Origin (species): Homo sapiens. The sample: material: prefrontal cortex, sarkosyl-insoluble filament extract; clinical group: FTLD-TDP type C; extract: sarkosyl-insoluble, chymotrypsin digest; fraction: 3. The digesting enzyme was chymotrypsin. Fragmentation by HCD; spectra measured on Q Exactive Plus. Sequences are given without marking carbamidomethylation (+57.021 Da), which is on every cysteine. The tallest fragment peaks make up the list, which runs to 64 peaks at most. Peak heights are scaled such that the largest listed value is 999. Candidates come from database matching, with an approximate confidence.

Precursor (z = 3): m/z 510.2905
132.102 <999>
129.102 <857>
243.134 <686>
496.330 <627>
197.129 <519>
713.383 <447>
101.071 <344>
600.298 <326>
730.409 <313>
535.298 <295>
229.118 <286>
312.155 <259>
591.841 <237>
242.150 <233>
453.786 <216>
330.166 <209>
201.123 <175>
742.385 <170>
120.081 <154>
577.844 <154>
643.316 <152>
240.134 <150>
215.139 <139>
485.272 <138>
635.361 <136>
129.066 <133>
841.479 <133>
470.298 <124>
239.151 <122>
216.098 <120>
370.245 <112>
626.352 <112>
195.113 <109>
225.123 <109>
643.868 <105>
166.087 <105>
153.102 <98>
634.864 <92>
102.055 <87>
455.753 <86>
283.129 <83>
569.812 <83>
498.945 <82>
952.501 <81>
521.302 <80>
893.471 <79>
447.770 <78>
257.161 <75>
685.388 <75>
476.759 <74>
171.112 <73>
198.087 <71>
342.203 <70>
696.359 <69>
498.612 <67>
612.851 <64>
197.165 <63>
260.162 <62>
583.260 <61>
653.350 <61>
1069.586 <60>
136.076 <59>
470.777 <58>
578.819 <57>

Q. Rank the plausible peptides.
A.
  KQLDDLKVELSQL (very high)

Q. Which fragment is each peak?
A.
  101.071 imm Q
  102.055 imm E
  120.081 b2-H2O++
  132.102 y1
  239.151 b2-H2O
  240.134 b2-NH3
  242.150 y2-H2O
  243.134 y2-NH3
  257.161 b2
  260.162 y2
  330.166 y3-NH3
  342.203 int. VEL
  370.245 b3
  470.298 int. LKVE
  470.777 b8++
  485.272 b4
  535.298 b9++
  591.841 b10++
  600.298 b5
  626.352 b11-H2O++
  635.361 b11++
  685.388 a6
  696.359 b6-NH3
  713.383 b6
  841.479 b7
  1069.586 b9